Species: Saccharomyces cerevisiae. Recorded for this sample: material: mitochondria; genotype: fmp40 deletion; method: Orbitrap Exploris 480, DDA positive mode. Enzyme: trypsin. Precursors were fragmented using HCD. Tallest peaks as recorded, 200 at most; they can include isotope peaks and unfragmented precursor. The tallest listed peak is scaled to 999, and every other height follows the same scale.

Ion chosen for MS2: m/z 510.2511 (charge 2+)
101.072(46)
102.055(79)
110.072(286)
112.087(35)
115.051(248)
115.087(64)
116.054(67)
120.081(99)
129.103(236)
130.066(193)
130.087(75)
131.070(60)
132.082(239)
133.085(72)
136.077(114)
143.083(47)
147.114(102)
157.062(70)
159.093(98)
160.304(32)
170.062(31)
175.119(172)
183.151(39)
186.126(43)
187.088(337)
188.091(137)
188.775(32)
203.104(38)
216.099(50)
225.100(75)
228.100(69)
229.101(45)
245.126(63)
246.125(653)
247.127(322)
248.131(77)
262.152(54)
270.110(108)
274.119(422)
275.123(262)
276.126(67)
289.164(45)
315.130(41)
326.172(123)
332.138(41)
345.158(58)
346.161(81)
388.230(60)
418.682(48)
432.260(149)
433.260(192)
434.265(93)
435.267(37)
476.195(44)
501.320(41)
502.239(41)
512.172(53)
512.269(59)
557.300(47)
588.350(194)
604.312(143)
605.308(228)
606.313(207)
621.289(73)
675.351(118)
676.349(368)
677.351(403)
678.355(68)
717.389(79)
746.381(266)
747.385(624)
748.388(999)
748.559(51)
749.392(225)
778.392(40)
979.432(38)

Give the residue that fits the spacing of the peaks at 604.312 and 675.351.
Taking the difference yields 71.039, in agreement with alanine (A), residue mass 71.037.

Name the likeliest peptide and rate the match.
SWAAGDAVSR
Assignment confidence: 99%

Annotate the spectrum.
y1+ (175.12) | y2+ (262.15) | y4+ (432.26) | y6+ (604.31) | y7+ (675.35) | y8+ (746.38) | b2+ (274.12) | b3+ (345.16) | y2-NH3+ (245.13) | a2+ (246.13) | int. AAGD (315.13) | imm R-NH3 (112.09) | imm W (159.09)

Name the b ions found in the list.
b2 and b3.